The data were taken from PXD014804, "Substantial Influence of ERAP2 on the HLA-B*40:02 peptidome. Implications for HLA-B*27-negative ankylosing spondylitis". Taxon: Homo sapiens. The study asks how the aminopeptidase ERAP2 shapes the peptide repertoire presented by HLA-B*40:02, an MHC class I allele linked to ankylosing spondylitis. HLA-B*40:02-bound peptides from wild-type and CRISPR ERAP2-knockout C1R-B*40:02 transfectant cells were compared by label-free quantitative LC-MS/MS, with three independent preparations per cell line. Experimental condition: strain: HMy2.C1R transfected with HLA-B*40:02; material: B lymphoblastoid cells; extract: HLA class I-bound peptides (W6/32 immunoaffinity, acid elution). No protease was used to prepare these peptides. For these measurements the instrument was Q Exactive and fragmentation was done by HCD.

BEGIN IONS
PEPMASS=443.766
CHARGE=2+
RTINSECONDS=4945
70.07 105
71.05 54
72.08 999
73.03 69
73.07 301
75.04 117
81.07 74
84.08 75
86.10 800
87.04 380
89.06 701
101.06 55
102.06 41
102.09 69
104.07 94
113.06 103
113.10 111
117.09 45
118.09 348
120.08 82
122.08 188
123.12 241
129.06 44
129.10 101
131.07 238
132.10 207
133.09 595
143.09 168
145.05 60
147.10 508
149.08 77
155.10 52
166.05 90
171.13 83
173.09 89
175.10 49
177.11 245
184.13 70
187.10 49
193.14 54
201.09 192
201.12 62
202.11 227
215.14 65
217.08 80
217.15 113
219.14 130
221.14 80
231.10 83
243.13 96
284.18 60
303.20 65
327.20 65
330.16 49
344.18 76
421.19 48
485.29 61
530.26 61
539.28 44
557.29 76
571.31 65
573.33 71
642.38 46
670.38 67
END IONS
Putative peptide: TEIIGGVVV, 80%
Neutral mass: 885.517 Da
Peak assignments:
* 118.09 = y1
* 217.15 = y2
* 231.10 = b2
* 344.18 = b3
* 571.31 = b6
* 670.38 = b7
* 642.38 = a7
* 327.20 = internal IGGV
* 72.08 = V immonium
* 86.10 = L/I immonium
* 102.06 = E immonium